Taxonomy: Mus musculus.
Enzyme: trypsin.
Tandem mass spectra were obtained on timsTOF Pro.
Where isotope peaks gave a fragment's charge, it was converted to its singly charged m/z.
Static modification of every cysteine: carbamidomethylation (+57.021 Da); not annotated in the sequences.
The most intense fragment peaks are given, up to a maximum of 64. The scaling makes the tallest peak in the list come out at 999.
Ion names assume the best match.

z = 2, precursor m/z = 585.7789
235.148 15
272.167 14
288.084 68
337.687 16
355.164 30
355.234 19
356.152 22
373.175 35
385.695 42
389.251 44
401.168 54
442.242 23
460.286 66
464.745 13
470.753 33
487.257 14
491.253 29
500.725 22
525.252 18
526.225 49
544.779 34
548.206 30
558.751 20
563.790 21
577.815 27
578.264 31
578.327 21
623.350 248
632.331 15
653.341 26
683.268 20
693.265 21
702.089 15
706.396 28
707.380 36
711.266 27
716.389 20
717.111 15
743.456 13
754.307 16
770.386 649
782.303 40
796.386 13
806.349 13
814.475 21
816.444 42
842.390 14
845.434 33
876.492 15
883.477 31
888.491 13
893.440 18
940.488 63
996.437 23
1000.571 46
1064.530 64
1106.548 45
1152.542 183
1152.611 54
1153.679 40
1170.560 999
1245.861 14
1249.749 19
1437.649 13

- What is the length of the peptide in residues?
  The peptide has 9 residues.

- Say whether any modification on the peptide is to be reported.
  Yes, it has oxidation on M5 and hydroxyisobutyrylation on K8.

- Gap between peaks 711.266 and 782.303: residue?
  Gap: 71.037 | Match: alanine (A) | Residue mass: 71.037

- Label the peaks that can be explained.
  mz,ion
389.251,y2
460.286,y3
623.350,y4
770.386,y5
385.695,y5^2
883.477,y6
442.242,y6^2
940.488,y7
470.753,y7^2
288.084,b3
401.168,b4
548.206,b5
711.266,b6
782.303,b7
996.437,b8
876.492,y7-CH4SO
693.265,b6-H2O
373.175,a4
683.268,a6
754.307,a7

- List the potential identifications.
  DDGIM[+15.9949]YAK[+86.0368]R (0.90)

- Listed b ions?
  b3, b4, b5, b6, b7 and b8.